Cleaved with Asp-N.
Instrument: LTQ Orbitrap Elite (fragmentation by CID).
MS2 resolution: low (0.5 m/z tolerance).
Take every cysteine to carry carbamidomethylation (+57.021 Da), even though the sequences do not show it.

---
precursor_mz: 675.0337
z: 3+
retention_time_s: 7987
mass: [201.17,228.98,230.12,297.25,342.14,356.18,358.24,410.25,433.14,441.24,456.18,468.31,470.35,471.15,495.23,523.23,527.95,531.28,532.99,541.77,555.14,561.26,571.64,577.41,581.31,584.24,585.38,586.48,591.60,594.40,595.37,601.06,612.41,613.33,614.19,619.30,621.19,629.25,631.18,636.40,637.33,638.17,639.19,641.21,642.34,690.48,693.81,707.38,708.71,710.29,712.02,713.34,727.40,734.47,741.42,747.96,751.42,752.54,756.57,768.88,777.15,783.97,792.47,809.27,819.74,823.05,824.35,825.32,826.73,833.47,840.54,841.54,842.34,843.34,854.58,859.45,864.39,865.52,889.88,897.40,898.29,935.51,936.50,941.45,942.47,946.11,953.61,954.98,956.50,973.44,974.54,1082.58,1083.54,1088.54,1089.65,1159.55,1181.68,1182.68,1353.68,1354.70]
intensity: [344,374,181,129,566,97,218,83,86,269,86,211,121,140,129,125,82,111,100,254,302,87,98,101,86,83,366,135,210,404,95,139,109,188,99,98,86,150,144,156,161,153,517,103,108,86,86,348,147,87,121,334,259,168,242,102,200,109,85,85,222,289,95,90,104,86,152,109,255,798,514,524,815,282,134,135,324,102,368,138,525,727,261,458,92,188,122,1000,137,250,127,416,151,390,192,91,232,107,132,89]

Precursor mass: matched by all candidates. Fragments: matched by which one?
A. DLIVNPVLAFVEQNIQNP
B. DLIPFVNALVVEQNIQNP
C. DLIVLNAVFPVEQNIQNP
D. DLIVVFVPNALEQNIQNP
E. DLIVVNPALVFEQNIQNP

A: DLIVNPVLAFVEQNIQNP.

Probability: 99%
Peak labels:
  201.17 a2
  228.98 b2
  342.14 b3
  358.24 y3
  441.24 b4
  468.31 b9++
  471.15 y4
  541.77 b10++
  555.14 b5
  585.38 y5
  586.48 y5 isotope
  591.60 b11++
  713.34 y6
  751.42 b7
  752.54 b7 isotope
  777.15 b14++
  824.35 y7-H2O or b15-H2O++
  833.47 b15++
  842.34 y7
  843.34 y7 isotope
  864.39 b8
  865.52 b8 isotope
  897.40 b16++
  935.51 b9
  936.50 b9 isotope
  941.45 y8
  942.47 y8 isotope
  954.98 b17++
  1082.58 b10
  1083.54 b10 isotope
  1088.54 y9
  1089.65 y9 isotope
  1159.55 y10
  1181.68 b11
  1182.68 b11 isotope